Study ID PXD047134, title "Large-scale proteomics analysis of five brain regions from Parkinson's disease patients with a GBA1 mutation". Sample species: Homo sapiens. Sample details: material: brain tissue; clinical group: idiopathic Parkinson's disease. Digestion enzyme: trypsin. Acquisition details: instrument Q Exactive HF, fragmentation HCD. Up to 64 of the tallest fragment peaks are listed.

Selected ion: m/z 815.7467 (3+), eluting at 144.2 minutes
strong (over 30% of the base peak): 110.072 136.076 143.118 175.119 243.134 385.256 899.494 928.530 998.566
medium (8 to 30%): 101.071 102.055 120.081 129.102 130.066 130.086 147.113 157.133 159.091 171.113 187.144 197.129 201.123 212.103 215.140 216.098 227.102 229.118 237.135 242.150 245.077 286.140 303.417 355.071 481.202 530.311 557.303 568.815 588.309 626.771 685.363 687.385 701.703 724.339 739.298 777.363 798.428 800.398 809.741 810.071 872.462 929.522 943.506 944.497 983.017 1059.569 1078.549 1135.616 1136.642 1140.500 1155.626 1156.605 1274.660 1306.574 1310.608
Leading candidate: EDVHSQVICEVAHVTLQGDPLR
Confidence: fairly high
Could also be: none
Modified residues: none
Formula: C104H169N31O35S
Intensity explained: 37%
Precursor neutral mass: 2444.218 Da
Order not shown by the fragments: E1-D2, V3-H4, S5-E10, V11-A12, T15-L16, G18-D19, P20-L21
Peak annotations:
101.07: Imm-Q
102.06: a1
110.07: Imm-H
175.12: y1
245.08: b2
385.26: y3
481.20: b4
557.30: y5
685.36: y6
724.34: b13^2
809.74: p-H2O^3
810.07: p-NH3^3
899.49: y8
983.02: y18^2
998.57: y9
1135.62: y10
1140.50: b10
1310.61: b12